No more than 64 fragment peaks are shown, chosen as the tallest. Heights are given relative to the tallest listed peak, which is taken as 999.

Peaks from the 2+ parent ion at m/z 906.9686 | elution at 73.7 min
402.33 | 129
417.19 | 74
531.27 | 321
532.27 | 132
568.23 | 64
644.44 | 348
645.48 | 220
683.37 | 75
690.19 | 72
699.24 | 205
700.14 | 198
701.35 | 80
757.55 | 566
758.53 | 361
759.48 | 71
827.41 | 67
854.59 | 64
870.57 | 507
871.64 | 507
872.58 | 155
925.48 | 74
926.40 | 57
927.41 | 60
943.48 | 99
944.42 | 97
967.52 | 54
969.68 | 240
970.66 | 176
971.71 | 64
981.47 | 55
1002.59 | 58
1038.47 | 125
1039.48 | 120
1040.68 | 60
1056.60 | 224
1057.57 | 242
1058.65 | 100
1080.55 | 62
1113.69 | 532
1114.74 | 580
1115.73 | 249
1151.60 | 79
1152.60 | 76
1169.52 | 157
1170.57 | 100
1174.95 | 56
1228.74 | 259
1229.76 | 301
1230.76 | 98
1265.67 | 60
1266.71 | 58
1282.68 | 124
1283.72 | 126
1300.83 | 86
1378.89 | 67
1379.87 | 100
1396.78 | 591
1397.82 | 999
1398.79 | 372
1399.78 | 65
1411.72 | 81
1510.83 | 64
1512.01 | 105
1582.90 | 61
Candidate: AC[Carbamidomethyl]ANPADGSVILLENLR
Confidence: 0.99
Mods: carbamidomethylation on C2
Formula: C76H129N23O26S
Theoretical neutral mass: 1811.9200 Da
Error: +1.5 ppm
Backbone bonds with an ion: 10 of 16
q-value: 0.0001
From protein: Phosphoglycerate kinase (PGK2, A0A8V0YFC7)
Residues: 107-123
Precursor neutral mass: 1811.923 Da
What each peak is:
402.33 | 129 = y3
417.19 | 74 = b4
531.27 | 321 = y4
532.27 | 132 = y4 13C
568.23 | 64 = b6-NH3
644.44 | 348 = y5
645.48 | 220 = unassigned
683.37 | 75 = b7-NH3
690.19 | 72 = unassigned
699.24 | 205 = y13(2+)
700.14 | 198 = unassigned
701.35 | 80 = unassigned
757.55 | 566 = y6
758.53 | 361 = y6 13C
759.48 | 71 = unassigned
827.41 | 67 = b9-NH3
854.59 | 64 = unassigned
870.57 | 507 = y7
871.64 | 507 = unassigned
872.58 | 155 = unassigned
925.48 | 74 = b10-H2O
926.40 | 57 = unassigned
927.41 | 60 = unassigned
943.48 | 99 = b10
944.42 | 97 = unassigned
967.52 | 54 = unassigned
969.68 | 240 = y8
970.66 | 176 = y8 13C
971.71 | 64 = unassigned
981.47 | 55 = unassigned
1002.59 | 58 = unassigned
1038.47 | 125 = b11-H2O
1039.48 | 120 = unassigned
1040.68 | 60 = unassigned
1056.60 | 224 = y9 or b11
1057.57 | 242 = unassigned
1058.65 | 100 = unassigned
1080.55 | 62 = unassigned
1113.69 | 532 = y10
1114.74 | 580 = unassigned
1115.73 | 249 = unassigned
1151.60 | 79 = b12-H2O
1152.60 | 76 = unassigned
1169.52 | 157 = b12
1170.57 | 100 = b12 13C
1174.95 | 56 = unassigned
1228.74 | 259 = y11
1229.76 | 301 = unassigned
1230.76 | 98 = unassigned
1265.67 | 60 = b13-NH3
1266.71 | 58 = b13-NH3 13C
1282.68 | 124 = b13
1283.72 | 126 = b13 13C
1300.83 | 86 = unassigned
1378.89 | 67 = y13-H2O
1379.87 | 100 = y13-NH3
1396.78 | 591 = y13
1397.82 | 999 = unassigned
1398.79 | 372 = unassigned
1399.78 | 65 = unassigned
1411.72 | 81 = b14
1510.83 | 64 = y14
1512.01 | 105 = unassigned
1582.90 | 61 = unassigned

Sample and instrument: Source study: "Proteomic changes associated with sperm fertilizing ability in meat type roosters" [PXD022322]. The biological source of the sample is Gallus gallus. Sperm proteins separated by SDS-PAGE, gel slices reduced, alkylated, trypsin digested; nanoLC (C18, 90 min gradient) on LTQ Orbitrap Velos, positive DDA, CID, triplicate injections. The sample was digested using trypsin. The instrument was LTQ Orbitrap Velos. Fragment tolerance: 0.5 m/z.